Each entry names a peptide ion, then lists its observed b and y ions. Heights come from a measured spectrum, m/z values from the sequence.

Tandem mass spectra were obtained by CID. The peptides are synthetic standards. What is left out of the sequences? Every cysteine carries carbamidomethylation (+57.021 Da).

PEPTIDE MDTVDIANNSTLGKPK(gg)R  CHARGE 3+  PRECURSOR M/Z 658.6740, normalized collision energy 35
247.075; 5 <b2>
348.122; 6 <b3>
350.217; 2 <y5++>
406.759; 1 <y6++>
417.257; 1 <y2>
447.191; 4 <b4>
457.283; 2 <y7++>
500.799; 3 <y8++>
514.310; 5 <y3>
557.820; 3 <y9++>
562.218; 7 <b5>
614.841; 33 <y10++>
642.405; 3 <y4>
650.360; 43 <y11++>
675.302; 6 <b6>
699.426; 2 <y5>
706.902; 26 <y12++>
730.856; 1 <b14++>
746.339; 3 <b7>
764.416; 100 <y13++>
813.950; 36 <y14++>
860.382; 1 <b8>
864.474; 41 <y15++>
900.451; 1 <b16++>
913.558; 6 <y7>
921.987; 36 <y16++>

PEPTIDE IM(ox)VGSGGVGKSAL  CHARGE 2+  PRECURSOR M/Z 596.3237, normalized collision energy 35
203.139; 2 <y2>
261.127; 31 <b2>
290.171; 5 <y3>
360.195; 16 <b3>
417.217; 5 <b4>
418.266; 5 <y4>
451.742; 2 <b10++>
466.264; 3 <y11++>
475.287; 34 <y5>
495.258; 19 <b11++>
504.249; 11 <b5>
530.776; 100 <b12++>
539.782; 23 <y12++>
561.270; 5 <b6>
574.356; 7 <y6>
618.292; 3 <b7>
631.377; 9 <y7>
688.399; 21 <y8>
717.360; 22 <b8>
774.381; 7 <b9>
775.431; 15 <y9>
832.452; 46 <y10>
902.476; 21 <b10>
931.521; 93 <y11>
989.508; 10 <b11>
1060.546; 7 <b12>
1078.556; 3 <y12>

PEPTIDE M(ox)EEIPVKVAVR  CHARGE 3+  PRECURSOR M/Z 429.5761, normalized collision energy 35
274.187; 9 <y2>
277.085; 9 <b2>
286.698; 14 <y5++>
336.232; 9 <y6++>
345.224; 18 <y3>
384.758; 100 <y7++>
406.128; 5 <b3>
441.300; 45 <y8++>
444.293; 36 <y4>
505.821; 68 <y9++>
519.212; 9 <b4>
570.343; 27 <y10++>
572.388; 14 <y5>

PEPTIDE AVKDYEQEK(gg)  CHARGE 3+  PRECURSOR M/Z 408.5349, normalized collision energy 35
171.113; 15 <b2>
259.632; 11 <y3++>
261.156; 19 <y1>
353.674; 18 <b6++>
390.198; 22 <y2>
417.703; 9 <b7++>
463.199; 2 <y6++>
482.225; 15 <b8++>
518.257; 47 <y3>
527.246; 100 <y7++>
577.298; 8 <b5>
647.299; 1 <y4>
706.341; 11 <b6>
834.399; 2 <b7>

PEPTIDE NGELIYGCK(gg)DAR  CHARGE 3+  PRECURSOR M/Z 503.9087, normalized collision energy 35
172.072; 3 <b2>
246.156; 10 <y2>
301.114; 8 <b3>
302.164; 3 <y4++>
361.183; 2 <y3>
382.179; 3 <y5++>
410.690; 15 <y6++>
414.198; 6 <b4>
492.222; 100 <y7++>
527.282; 3 <b5>
548.764; 25 <y8++>
575.271; 2 <b9++>
603.321; 1 <y4>
605.306; 35 <y9++>
632.785; 7 <b10++>
669.827; 16 <y10++>
690.346; 3 <b6>
698.338; 23 <y11++>
747.367; 1 <b7>
820.373; 1 <y6>

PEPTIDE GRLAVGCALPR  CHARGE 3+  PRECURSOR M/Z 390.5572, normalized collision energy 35
136.589; 1 <y2++>
175.119; 6 <y1>
193.132; 6 <y3++>
228.650; 9 <y4++>
249.163; 4 <b5++>
272.172; 54 <y2>
277.674; 6 <b6++>
308.665; 42 <y5++>
337.176; 56 <y6++>
357.689; 100 <b7++>
385.256; 54 <y3>
386.710; 4 <y7++>
398.251; 6 <b4>
449.750; 37 <b9++>
456.293; 96 <y4>
497.319; 34 <b5>
498.276; 10 <b10++>
554.341; 20 <b6>
616.324; 8 <y5>
673.345; 6 <y6>
714.372; 8 <b7>
785.409; 6 <b8>

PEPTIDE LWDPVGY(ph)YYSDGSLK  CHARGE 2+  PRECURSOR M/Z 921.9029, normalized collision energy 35
300.171; 8 <b2>
347.229; 2 <y3>
385.190; 1 <y7++>
404.250; 8 <y4>
415.198; 17 <b3>
512.250; 5 <b4>
519.277; 7 <y5>
588.236; 3 <y9++>
606.309; 12 <y6>
611.319; 12 <b5>
616.747; 6 <y10++>
666.281; 2 <y11++>
668.340; 10 <b6>
714.808; 100 <y12++>
769.373; 20 <y7>
772.321; 56 <y13++>
865.361; 31 <y14++>
911.370; 19 <b7>
932.436; 16 <y8>
1074.433; 10 <b8>
1175.466; 27 <y9>
1232.487; 69 <y10>
1237.497; 10 <b9>
1324.529; 4 <b10>
1331.556; 5 <y11>
1428.608; 66 <y12>
1439.556; 4 <b11>
1496.577; 2 <b12>
1543.635; 31 <y13>
1583.609; 5 <b13>
1696.693; 2 <b14>

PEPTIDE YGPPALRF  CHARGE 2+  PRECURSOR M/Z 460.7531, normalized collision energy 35
166.086; 11 <y1>
221.092; 2 <b2>
318.145; 2 <b3>
322.187; 2 <y2>
350.711; 100 <y6++>
378.214; 13 <b7++>
379.221; 5 <y7++>
415.198; 1 <b4>
506.309; 1 <y4>
599.319; 1 <b6>
603.361; 8 <y5>
700.414; 5 <y6>
755.420; 12 <b7>
757.436; 2 <y7>